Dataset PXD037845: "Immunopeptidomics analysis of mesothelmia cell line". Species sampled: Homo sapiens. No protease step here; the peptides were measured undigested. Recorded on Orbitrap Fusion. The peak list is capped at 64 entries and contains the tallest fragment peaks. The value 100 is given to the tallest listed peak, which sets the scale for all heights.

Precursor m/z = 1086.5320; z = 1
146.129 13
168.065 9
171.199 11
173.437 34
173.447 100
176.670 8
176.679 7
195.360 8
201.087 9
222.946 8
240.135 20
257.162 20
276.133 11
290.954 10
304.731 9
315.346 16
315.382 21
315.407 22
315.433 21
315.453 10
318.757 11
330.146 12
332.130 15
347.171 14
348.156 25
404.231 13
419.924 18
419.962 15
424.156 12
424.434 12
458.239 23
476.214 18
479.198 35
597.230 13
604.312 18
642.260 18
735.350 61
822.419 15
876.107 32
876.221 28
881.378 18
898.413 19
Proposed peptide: KQFAEMYVA
Match confidence: 98%
Runners-up: none found
PTMs: none
Molecular formula: C50H75N11O14S
Bonds covered: 5 of 8
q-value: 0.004
Neutral mass: 1085.525 Da
Annotation:
| m/z | ion |
|---|---|
| 257.162 | b2 |
| 404.231 | b3 |
| 604.312 | b5 |
| 735.350 | b6 |
| 898.413 | b7 |
| 458.239 | b4-NH3 |
| 330.146 | FAE-H2O internal |
| 332.130 | AEM internal |
| 347.171 | QFA internal |
| 348.156 | FAE internal |
| 424.156 | EMY internal |
| 476.214 | QFAE internal |
| 479.198 | FAEM internal |